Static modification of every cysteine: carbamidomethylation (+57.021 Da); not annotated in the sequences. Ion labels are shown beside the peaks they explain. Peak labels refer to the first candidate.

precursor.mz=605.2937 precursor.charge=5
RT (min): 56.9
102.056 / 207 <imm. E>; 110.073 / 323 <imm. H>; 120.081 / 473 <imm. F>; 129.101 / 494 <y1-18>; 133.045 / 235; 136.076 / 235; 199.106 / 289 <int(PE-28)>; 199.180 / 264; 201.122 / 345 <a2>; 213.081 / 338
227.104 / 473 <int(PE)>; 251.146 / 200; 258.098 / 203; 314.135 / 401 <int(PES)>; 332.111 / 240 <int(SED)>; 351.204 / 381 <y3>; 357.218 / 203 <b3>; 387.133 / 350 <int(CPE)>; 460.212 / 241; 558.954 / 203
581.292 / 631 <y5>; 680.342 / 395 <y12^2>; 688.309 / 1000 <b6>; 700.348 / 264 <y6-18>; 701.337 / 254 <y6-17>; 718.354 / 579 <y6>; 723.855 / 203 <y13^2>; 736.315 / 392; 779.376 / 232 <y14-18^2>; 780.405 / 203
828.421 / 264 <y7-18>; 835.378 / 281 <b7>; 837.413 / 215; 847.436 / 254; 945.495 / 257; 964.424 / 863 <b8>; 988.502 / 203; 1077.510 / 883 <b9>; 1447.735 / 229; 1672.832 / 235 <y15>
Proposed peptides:
#1 DLKSEDFELICPESPDTTVKHTEFGK (90%)
Theoretical neutral mass: 3021.4277 Da
Mass error: +1.4 ppm
Matched intensity: 74%
Cleavages seen: 11 of 25

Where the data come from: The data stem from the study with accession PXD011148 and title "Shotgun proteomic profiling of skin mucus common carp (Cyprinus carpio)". The sample derives from Cyprinus carpio. Sample details: material: skin mucus; treatment: Ichthyophthirius multifiliis exposure by cohabitation; time: 1 day post-exposure; group: exposed 1 day. Protease: trypsin. Instrument for these spectra: TripleTOF 5600.